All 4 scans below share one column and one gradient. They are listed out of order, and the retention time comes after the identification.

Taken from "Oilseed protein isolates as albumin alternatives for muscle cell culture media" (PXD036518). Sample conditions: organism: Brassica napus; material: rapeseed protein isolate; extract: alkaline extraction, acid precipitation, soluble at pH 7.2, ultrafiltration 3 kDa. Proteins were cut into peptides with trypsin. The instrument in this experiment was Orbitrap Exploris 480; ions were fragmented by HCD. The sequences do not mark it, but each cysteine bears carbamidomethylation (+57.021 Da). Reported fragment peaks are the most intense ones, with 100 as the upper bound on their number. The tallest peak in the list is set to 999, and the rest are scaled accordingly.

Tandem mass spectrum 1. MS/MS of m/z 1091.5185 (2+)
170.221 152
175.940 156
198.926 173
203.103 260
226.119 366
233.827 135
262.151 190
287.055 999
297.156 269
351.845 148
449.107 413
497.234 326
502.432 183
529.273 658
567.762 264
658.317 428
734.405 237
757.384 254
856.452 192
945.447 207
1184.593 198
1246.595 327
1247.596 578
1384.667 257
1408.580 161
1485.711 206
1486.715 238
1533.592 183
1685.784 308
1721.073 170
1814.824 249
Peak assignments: 529.273 y4, 658.317 y5, 226.119 b2, 497.234 b5, 1685.784 y15, 297.156 b3, 1384.667 y12, 757.384 y6, 1814.824 y16, 1486.715 y13 isotope, 1485.711 y13, 1184.593 y10, 856.452 y7
Candidate: PQAAEAETEANDVVVEPEQR (0.99)
Eluted at 41.9 min

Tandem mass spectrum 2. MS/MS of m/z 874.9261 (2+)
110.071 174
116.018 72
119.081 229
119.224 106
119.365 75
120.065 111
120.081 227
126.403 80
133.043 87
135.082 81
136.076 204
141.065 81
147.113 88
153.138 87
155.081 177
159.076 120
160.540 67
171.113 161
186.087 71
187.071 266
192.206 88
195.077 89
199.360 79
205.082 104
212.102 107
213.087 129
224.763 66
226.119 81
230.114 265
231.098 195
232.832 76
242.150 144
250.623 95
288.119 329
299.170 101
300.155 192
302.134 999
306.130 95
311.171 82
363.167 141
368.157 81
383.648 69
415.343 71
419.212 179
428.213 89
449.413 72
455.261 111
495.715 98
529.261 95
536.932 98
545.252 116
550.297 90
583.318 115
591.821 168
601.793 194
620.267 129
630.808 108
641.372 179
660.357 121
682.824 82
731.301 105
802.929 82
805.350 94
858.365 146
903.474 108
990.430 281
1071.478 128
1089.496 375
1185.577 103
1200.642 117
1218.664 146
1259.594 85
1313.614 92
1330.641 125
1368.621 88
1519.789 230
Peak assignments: 1089.496 b12, 288.119 y3-H2O, 990.430 b11, 136.076 Imm-Y, 231.098 y2-H2O, 300.155 IGE internal, 419.212 y4, 858.365 b9-H2O, 242.150 LGA internal, 363.167 b3, 620.267 b5, 1071.478 b12-H2O, 1330.641 b15, 660.357 y7, 120.065 y1, 731.301 b7-NH3, 299.170 GAIG internal, 306.130 y3, 529.261 y6-H2O, 805.350 b8, 1313.614 b15-NH3, 1259.594 b14, 186.087 GAG internal
Candidate: YAQEQGAGAGGVLGAIGET (0.99)
Eluted at 56.1 min

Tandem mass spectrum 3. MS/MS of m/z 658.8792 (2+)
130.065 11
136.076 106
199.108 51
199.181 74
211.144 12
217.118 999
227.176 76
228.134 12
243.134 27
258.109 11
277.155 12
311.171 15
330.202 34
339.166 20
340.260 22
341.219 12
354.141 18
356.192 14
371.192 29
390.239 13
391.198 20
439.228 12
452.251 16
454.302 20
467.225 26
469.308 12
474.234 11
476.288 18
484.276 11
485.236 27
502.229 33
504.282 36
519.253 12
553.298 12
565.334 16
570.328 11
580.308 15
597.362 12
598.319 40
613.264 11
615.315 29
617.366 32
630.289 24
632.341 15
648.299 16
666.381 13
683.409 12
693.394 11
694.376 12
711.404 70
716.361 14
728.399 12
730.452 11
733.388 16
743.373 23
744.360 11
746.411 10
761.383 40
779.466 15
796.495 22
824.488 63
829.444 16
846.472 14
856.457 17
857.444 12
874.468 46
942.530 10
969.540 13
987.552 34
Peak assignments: 217.118 y2, 136.076 Imm-Y, 227.176 b2, 199.181 a2, 711.404 b7, 824.488 b8, 199.108 y2-H2O, 330.202 y3, 987.552 b9, 371.192 IEQ internal, 243.134 IE internal, 340.260 b3, 796.495 a8, 391.198 GGLY internal, 356.192 QGGL internal, 390.239 LYL internal, 969.540 b9-H2O, 211.144 LP internal, 597.362 b5, 228.134 GGL internal, 694.376 b7-NH3, 683.409 a7, 277.155 LY internal, 484.276 IIEQ internal, 258.109 EQ internal, 693.394 b7-H2O
Candidate: LIIEQGGLYLPT (0.99)
Eluted at 65.5 min

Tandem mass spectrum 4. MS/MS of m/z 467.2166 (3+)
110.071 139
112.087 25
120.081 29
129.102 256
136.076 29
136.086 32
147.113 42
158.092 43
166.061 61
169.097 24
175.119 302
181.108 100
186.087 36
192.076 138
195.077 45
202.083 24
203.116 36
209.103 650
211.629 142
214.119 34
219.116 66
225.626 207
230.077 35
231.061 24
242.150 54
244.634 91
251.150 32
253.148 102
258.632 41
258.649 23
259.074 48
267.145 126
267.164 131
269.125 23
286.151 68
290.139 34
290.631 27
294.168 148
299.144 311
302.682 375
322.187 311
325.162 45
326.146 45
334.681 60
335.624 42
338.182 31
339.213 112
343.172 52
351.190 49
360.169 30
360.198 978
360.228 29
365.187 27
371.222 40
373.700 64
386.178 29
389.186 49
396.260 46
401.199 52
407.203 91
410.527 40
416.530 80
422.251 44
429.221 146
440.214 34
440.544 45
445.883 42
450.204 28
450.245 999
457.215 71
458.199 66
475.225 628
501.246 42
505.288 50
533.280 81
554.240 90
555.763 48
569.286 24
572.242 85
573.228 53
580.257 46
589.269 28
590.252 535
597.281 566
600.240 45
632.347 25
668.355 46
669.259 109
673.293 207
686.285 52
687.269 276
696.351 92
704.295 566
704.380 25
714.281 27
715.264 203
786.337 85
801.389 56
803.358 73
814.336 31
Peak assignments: 450.245 b4, 360.198 y3, 209.103 b2, 475.225 y4, 597.281 b5, 704.295 y6, 590.252 y5, 299.144 b5++, 322.187 b3, 175.119 y1, 687.269 y6-NH3, 225.626 b4++, 110.071 Imm-H, 181.108 a2, 696.351 b6, 572.242 y5-H2O, 786.337 y7-NH3, 533.280 b5-CH4SO, 803.358 y7, 457.215 y4-H2O, 286.151 y2-NH3, 458.199 y4-NH3, 242.150 IQ internal, 573.228 y5-NH3, 686.285 y6-H2O, 343.172 y3-NH3, 389.186 IQM[Oxidation] internal, 580.257 b5-NH3, 668.355 a6, 422.251 a4, 158.092 y1-NH3, 445.883 prec-CH4SO+++, 186.087 GQ internal, 230.077 ND internal, 290.139 b5-H2O++, 214.119 VN internal, 251.150 HI internal, 290.631 b5-NH3++, 112.087 Imm-R-NH3, 632.347 b6-CH4SO, 569.286 a5, 231.061 DN[Deamidated] internal, 202.083 ND-CO internal
Candidate: AHIQM[Oxidation]VNDN[Deamidated]GQR (0.99)
Eluted at 30.0 min